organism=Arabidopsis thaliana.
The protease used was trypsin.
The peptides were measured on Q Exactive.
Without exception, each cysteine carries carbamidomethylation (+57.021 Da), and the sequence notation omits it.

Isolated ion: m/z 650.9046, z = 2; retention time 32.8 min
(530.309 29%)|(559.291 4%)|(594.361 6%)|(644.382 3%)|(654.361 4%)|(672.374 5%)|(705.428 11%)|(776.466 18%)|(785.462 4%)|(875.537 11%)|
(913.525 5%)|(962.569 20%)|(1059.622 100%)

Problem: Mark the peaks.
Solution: 705.428 is y6 | 776.466 is y7 +A | 875.537 is y8 +V | 962.569 is y9 +S | 1059.622 is y10 +P | 530.309 is y10^2 | 594.361 is y11^2 +K | 559.291 is internal-PSVAGF

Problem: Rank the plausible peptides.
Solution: LKPSVAGFLLQK [very high, 99%]